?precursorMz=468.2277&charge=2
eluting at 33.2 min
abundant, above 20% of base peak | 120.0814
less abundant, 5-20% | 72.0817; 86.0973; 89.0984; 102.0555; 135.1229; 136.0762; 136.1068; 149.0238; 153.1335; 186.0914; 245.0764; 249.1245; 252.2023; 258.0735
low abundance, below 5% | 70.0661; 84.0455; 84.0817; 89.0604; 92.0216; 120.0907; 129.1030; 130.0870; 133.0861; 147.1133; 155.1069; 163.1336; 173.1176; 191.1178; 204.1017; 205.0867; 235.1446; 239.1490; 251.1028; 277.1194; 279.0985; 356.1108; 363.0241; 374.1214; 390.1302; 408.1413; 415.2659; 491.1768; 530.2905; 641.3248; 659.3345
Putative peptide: FEEDYVK(+6.02) - 0.99
Elemental formula: C37[13C]6H60N8O15; Calculated monoisotopic mass: 934.4379 Da; Precursor mass error: +3.1 ppm; Bond coverage: 5 of 6; Protein match: Sulfotransferase 1 family member D1 (Sult1d1, Q3UZZ6); Precursor neutral mass: 934.441 Da; Order not fixed by the main ion series: F1-E2
Marked peaks: {"y1 +K(+6.02)": 153.13, "y2 +V": 252.20, "y3 +Y": 415.27, "y4 +D": 530.29, "y5 +E": 659.33, "b2 +FE": 277.12, "y1-H2O": 135.12, "y1-NH3": 136.11, "y5-H2O": 641.32, "a2": 249.12, "internal-ED": 245.08, "internal-DY-CO": 251.10, "internal-DY": 279.10, "internal-EED-H2O": 356.11, "internal-EED": 374.12, "internal-EDY-H2O": 390.13, "internal-EDY": 408.14, "imm(V)": 72.08, "imm(E-H2O)": 84.05, "imm(E)": 102.06, "imm(F)": 120.08, "imm(Y)": 136.08}

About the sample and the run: Taxonomy: Mus musculus. The proteins underwent trypsin digestion. Peptide fragmentation: HCD.